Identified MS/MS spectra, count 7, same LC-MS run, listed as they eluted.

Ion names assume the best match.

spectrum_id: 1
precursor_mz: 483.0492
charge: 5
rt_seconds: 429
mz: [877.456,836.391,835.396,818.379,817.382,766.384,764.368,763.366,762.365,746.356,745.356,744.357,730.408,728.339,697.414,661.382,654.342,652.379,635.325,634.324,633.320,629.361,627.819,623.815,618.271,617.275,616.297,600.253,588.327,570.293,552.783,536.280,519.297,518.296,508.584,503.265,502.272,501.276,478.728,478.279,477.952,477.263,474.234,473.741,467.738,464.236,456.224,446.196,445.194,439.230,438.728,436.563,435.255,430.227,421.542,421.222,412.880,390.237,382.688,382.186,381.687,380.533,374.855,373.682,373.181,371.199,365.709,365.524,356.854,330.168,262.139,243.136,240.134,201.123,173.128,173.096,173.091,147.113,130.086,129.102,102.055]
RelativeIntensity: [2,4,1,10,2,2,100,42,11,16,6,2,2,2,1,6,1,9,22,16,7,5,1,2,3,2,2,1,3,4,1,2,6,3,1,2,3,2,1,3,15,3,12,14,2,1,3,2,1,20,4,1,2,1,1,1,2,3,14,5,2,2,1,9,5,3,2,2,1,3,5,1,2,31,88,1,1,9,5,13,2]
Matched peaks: 102.055 -> imm. E | 129.102 -> y1-H2O | 130.086 -> y1-NH3 | 147.113 -> y1 | 356.854 -> b9 3+ | 365.709 -> y6 2+ | 380.533 -> b10 3+ | 412.880 -> b11 3+ | 436.563 -> b12 3+ | 477.263 -> b8 2+ | 508.584 -> b14 3+ | 552.783 -> y10 2+ | 570.293 -> b10 2+ | 627.819 -> y12-H2O 2+ | 629.361 -> y5 | 634.324 -> y18 3+ | 654.342 -> b12 2+ | 730.408 -> y6 | 762.365 -> b14 2+ | 877.456 -> y17-H2O 2+
Peptide call: RKPEEKGQDAPATDSATPEKQK, probable, 90%
Calculated mass: 2410.2088 Da; Organism: Akkermansia muciniphila

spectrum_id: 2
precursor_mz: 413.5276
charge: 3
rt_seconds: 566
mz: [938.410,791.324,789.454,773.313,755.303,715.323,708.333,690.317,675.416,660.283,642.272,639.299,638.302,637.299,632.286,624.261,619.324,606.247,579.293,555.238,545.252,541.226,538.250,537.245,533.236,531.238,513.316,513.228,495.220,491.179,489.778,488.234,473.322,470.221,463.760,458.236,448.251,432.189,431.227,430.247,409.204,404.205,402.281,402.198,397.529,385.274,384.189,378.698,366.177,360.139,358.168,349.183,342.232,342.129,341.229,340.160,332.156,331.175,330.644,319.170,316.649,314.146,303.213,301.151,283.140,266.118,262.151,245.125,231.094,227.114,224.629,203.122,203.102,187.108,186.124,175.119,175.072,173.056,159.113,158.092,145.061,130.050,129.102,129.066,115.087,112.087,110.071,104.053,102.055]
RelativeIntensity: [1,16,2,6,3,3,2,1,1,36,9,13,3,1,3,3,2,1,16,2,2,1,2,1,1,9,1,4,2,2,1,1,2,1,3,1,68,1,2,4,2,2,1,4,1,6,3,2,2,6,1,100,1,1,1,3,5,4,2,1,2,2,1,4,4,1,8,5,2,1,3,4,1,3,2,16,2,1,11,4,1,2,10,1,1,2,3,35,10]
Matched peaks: 102.055 -> imm. E | 104.053 -> imm. M | 112.087 -> imm. R-NH3 | 145.061 -> a2 | 158.092 -> y1-NH3 | 159.113 -> int. VS-CO | 173.056 -> b2 | 175.072 -> int. SS | 175.119 -> y1 | 186.124 -> int. GK | 187.108 -> int. VS | 224.629 -> y4 2+ | 245.125 -> y2-NH3 | 262.151 -> y2 | 283.140 -> b3-H2O | 301.151 -> b3 | 330.644 -> b6 2+ | 331.175 -> y3-H2O | 332.156 -> y3-NH3 | 342.129 -> int. TEE-H2O | 349.183 -> y3 | 360.139 -> int. TEE | 384.189 -> b4-H2O | 402.198 -> b4 | 431.227 -> y4-NH3 | 448.251 -> y4 | 488.234 -> int. KTEE | 491.179 -> int. TEEM | 513.228 -> b5-H2O | 531.238 -> b5 | 579.293 -> y5 | 632.286 -> a6 | 642.272 -> b6-H2O | 660.283 -> b6 | 690.317 -> y6-H2O | 708.333 -> y6 | 773.313 -> b7-H2O | 791.324 -> b7
Peptide call: DGKTEEMVSSR, confident, 99%
Calculated mass: 1237.5609 Da; Organism: Akkermansia muciniphila
Probable co-eluting peptide: RLATATIHNTTAVKR (4+, m/z 413.99): 303.213 -> y2 | 341.229 -> b3 | 402.281 -> y3 | 473.322 -> y4 | 513.316 -> b5 | 675.416 -> y6 | 789.454 -> y7

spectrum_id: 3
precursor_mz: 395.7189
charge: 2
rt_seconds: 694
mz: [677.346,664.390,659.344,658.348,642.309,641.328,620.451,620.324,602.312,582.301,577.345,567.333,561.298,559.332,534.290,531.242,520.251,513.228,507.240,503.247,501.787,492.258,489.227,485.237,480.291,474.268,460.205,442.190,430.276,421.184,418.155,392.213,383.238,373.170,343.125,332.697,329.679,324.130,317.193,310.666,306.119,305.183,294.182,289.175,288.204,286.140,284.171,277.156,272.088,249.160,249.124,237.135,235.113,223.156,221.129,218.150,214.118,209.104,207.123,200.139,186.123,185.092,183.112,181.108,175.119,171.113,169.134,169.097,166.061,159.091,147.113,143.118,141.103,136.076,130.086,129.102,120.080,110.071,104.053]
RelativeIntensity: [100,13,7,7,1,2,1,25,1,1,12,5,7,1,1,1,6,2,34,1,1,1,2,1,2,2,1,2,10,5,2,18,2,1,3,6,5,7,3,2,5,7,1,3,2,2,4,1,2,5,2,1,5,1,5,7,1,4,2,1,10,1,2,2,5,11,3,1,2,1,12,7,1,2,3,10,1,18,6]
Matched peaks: 129.102 -> y1-H2O | 130.086 -> y1-NH3 | 143.118 -> a2 | 147.113 -> y1 | 171.113 -> b2 | 200.139 -> y2-H2O | 218.150 -> y2 | 286.140 -> int. GID | 305.183 -> y3 | 310.666 -> y6 2+ | 373.170 -> int. GIDS | 392.213 -> y4 | 489.227 -> y5-H2O | 507.240 -> y5 | 602.312 -> y6-H2O | 620.324 -> y6 | 677.346 -> y7
Peptide call: LGIDSSAK, confident, 99%
Calculated mass: 789.4232 Da; Organism: Akkermansia muciniphila
Probable co-eluting peptide: HADPVPHLAAR (3+, m/z 395.22): 175.119 -> y1 | 209.104 -> b2 | 317.193 -> y3 | 324.130 -> b3 | 421.184 -> b4 | 430.276 -> y4 | 520.251 -> b5 | 567.333 -> y5 | 664.390 -> y6

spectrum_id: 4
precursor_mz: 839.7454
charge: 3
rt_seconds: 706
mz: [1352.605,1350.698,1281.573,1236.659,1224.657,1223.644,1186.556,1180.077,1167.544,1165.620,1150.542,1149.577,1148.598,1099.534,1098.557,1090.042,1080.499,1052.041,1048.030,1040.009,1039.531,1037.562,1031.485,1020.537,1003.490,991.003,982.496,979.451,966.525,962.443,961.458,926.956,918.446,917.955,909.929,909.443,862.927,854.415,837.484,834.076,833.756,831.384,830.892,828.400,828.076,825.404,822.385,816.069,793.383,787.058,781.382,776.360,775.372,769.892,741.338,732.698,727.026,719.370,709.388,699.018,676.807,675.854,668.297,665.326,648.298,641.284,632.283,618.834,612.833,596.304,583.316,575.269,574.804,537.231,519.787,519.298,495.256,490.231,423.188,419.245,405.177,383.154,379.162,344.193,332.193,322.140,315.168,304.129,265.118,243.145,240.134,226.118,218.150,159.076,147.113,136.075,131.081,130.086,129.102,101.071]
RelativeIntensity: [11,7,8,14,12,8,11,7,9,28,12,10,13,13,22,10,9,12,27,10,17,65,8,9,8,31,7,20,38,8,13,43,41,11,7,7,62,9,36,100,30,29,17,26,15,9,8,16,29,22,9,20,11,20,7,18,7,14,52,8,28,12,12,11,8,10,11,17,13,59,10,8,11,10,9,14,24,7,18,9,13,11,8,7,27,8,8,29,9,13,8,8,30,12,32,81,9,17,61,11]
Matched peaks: 101.071 -> imm. Q | 129.102 -> y1-H2O | 130.086 -> y1-NH3 | 131.081 -> a2 | 136.075 -> imm. Y | 147.113 -> y1 | 159.076 -> b2 | 218.150 -> y2 | 243.145 -> int. NK | 265.118 -> int. YT | 304.129 -> b3-H2O | 315.168 -> y3-NH3 | 322.140 -> b3 | 332.193 -> y3 | 344.193 -> int. TNK | 379.162 -> int. YTN | 405.177 -> b4-H2O | 419.245 -> y7 2+ | 423.188 -> b4 | 490.231 -> b9 2+ | 495.256 -> y4 | 537.231 -> b5 | 574.804 -> y10-NH3 2+ | 575.269 -> b11-H2O 2+ | 583.316 -> y10 2+ | 596.304 -> y5 | 618.834 -> y11 2+ | 632.283 -> b12-H2O 2+ | 641.284 -> b12 2+ | 648.298 -> b6-NH3 | 665.326 -> b6 | 668.297 -> b13-NH3 2+ | 675.854 -> y12 2+ | 676.807 -> b13 2+ | 709.388 -> y6 | 719.370 -> y13 2+ | 732.698 -> y20 3+ | 769.892 -> y14 2+ | 775.372 -> b7-H2O | 776.360 -> b15 2+ | 787.058 -> y21 3+ | 793.383 -> b7 | 816.069 -> y22 3+ | 825.404 -> y15-H2O 2+ | 834.076 -> p-NH3 3+ | 837.484 -> y7 | 854.415 -> y16-NH3 2+ | 862.927 -> y16 2+ | 917.955 -> y17-H2O 2+ | 918.446 -> y17-NH3 2+ | 926.956 -> y17 2+ | 961.458 -> b18 2+ | 966.525 -> y8 | 979.451 -> b9 | 982.496 -> y18-NH3 2+ | 991.003 -> y18 2+ | 1020.537 -> y9-NH3 | 1037.562 -> y9 | 1048.030 -> y19 2+ | 1080.499 -> b10 | 1090.042 -> y20-NH3 2+ | 1098.557 -> y20 2+ | 1148.598 -> y10-NH3 | 1150.542 -> b21 2+ | 1165.620 -> y10 | 1180.077 -> y21 2+ | 1236.659 -> y11 | 1281.573 -> b12 | 1350.698 -> y12 | 1352.605 -> b13
Peptide call: ASYTNKQGETSNAQAEKITYNAK, confident, 99%
Calculated mass: 2516.2143 Da; Organism: Akkermansia muciniphila

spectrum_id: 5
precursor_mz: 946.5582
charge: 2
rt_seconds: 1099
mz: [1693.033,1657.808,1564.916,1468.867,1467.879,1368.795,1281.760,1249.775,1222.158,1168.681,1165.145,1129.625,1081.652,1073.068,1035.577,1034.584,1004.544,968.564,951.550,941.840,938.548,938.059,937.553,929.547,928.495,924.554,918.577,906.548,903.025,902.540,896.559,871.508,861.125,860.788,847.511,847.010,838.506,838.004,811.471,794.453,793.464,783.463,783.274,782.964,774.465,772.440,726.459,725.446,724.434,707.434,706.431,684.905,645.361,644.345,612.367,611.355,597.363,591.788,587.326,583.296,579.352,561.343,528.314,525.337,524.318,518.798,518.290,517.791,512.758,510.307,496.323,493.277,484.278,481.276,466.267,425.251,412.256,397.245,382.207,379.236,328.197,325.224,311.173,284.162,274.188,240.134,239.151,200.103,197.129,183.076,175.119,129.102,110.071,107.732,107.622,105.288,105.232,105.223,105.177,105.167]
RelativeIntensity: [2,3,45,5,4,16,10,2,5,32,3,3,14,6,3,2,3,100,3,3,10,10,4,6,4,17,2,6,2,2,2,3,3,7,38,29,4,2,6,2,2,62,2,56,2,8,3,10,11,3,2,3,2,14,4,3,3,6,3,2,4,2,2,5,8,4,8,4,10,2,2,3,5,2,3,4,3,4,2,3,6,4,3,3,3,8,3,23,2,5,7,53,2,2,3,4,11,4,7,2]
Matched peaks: 175.119 -> y1 | 183.076 -> b2-NH3 | 197.129 -> int. PV | 200.103 -> b2 | 274.188 -> y2 | 284.162 -> int. PVS | 311.173 -> b3-NH3 | 325.224 -> int. KPV | 328.197 -> b3 | 397.245 -> int. PVSL | 412.256 -> int. KPVS | 425.251 -> b4 | 484.278 -> int. PVSLS | 496.323 -> a5 | 524.318 -> b5 | 587.326 -> y5 | 597.363 -> int. PVSLSI | 611.355 -> b6 | 644.345 -> y6 | 684.905 -> y13 2+ | 706.431 -> b7-H2O | 724.434 -> b7 | 772.440 -> y7 | 782.964 -> y15 2+ | 783.463 -> y15 2+ isotope | 793.464 -> b8-H2O | 811.471 -> b8 | 838.004 -> y16-H2O 2+ | 838.506 -> y16-NH3 2+ | 847.010 -> y16 2+ | 847.511 -> y16 2+ isotope | 871.508 -> y8 | 896.559 -> a9 | 906.548 -> b9-H2O | 924.554 -> b9 | 937.553 -> p-H2O 2+ | 938.059 -> p-H2O 2+ isotope | 951.550 -> y9-NH3 | 968.564 -> y9 | 1081.652 -> y10 | 1168.681 -> y11 | 1281.760 -> y12 | 1368.795 -> y13 | 1467.879 -> y14 | 1564.916 -> y15 | 1693.033 -> y16
Peptide call: AQKPVSLSIPVKGGQQVR, confident, 99%
Calculated mass: 1891.1003 Da; Organism: Akkermansia muciniphila

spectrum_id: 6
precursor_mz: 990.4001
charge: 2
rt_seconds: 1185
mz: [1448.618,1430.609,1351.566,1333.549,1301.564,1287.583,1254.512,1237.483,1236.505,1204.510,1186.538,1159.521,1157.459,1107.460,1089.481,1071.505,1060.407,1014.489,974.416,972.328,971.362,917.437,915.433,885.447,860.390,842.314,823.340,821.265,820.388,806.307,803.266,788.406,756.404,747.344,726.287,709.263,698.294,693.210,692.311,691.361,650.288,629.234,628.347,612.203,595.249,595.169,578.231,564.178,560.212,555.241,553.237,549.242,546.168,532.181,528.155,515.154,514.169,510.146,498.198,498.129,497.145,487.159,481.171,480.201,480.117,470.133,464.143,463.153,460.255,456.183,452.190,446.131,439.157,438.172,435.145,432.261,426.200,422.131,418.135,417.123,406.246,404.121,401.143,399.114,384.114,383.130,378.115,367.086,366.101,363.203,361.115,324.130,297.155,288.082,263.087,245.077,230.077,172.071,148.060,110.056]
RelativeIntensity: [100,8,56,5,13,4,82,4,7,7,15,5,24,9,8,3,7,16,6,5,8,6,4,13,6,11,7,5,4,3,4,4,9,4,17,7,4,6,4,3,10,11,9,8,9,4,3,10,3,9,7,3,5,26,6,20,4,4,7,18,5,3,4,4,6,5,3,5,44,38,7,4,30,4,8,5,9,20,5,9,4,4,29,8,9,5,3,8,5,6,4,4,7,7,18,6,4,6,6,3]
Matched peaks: 148.060 -> y1 | 172.071 -> b2 | 230.077 -> int. ND | 245.077 -> y2-H2O | 263.087 -> y2 | 288.082 -> int. GDD | 297.155 -> int. PAQ | 361.115 -> int. NDM | 363.203 -> int. PPPA | 378.115 -> y3 | 383.130 -> b4-H2O | 384.114 -> b4-NH3 | 401.143 -> b4 | 417.123 -> y4-H2O | 426.200 -> int. PAQE | 460.255 -> int. PPPPA | 514.169 -> b5-H2O | 515.154 -> b5-NH3 | 532.181 -> b5 | 546.168 -> y5-H2O | 555.241 -> int. PAQEE | 564.178 -> y5 | 612.203 -> b6-NH3 | 629.234 -> b6 | 698.294 -> a7 | 709.263 -> b7-NH3 | 726.287 -> b7 | 803.266 -> y7-H2O | 806.307 -> b8-NH3 | 823.340 -> b8 | 971.362 -> y9-H2O | 1060.407 -> y10 | 1157.459 -> y11 | 1159.521 -> b12 | 1236.505 -> y12-H2O | 1237.483 -> y12-NH3 | 1254.512 -> y12 | 1287.583 -> b13 | 1333.549 -> y13-H2O | 1351.566 -> y13 | 1430.609 -> y14-H2O | 1448.618 -> y14
Peptide call: GNNDMPPPPAPAQEEGDDE, confident, 98%
Calculated mass: 1978.7851 Da

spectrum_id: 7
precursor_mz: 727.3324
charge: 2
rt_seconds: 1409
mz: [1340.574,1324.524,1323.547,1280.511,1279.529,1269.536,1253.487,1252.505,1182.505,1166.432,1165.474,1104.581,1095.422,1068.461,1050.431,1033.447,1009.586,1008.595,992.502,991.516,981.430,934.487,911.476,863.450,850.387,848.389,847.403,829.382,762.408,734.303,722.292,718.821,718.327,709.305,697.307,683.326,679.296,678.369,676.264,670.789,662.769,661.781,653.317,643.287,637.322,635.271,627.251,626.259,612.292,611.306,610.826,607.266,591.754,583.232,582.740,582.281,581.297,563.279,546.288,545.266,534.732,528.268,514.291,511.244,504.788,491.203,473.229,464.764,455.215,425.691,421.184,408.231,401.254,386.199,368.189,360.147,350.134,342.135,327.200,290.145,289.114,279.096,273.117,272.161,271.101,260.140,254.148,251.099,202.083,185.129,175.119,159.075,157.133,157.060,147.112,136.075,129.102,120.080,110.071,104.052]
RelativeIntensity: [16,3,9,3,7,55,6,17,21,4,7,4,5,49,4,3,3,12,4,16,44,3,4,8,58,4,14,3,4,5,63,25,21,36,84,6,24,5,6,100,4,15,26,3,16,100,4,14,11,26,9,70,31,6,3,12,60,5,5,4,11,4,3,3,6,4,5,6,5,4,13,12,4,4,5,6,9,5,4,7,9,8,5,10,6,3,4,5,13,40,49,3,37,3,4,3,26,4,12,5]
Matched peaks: 104.052 -> imm. M | 157.133 -> a2 | 159.075 -> int. AS | 175.119 -> y1 | 185.129 -> b2 | 202.083 -> int. SN | 254.148 -> b3-H2O | 260.140 -> int. MK | 271.101 -> int. SNS-H2O | 272.161 -> b3 | 273.117 -> y2-NH3 | 289.114 -> int. SNS | 290.145 -> y2 | 368.189 -> b4-H2O | 386.199 -> b4 | 421.184 -> y3 | 534.732 -> y8 2+ | 591.754 -> y9 2+ | 607.266 -> y4 | 626.259 -> y10-H2O 2+ | 635.271 -> y10 2+ | 661.781 -> y11-H2O 2+ | 670.789 -> y11 2+ | 718.327 -> p-H2O 2+ | 718.821 -> p-NH3 2+ | 722.292 -> y5 | 829.382 -> b8-H2O | 847.403 -> b8 | 850.387 -> y6 | 981.430 -> y7 | 1068.461 -> y8 | 1165.474 -> y9-NH3 | 1182.505 -> y9 | 1252.505 -> y10-NH3 | 1269.536 -> y10 | 1323.547 -> y11-NH3 | 1340.574 -> y11
Peptide call: IASNSMKDWMDR, confident, 99%
Calculated mass: 1452.6490 Da; Organism: Akkermansia muciniphila

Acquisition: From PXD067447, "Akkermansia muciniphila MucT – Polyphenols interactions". The specimen is from Akkermansia muciniphila ATCC BAA-835. The sample: strain: MucT (ATCC BAA-835); material: cells; medium: basal medium; treatment: vehicle control; time: 21 h. Proteins were proteolysed with trypsin. Recorded with HCD fragmentation (instrument: Orbitrap Exploris 480).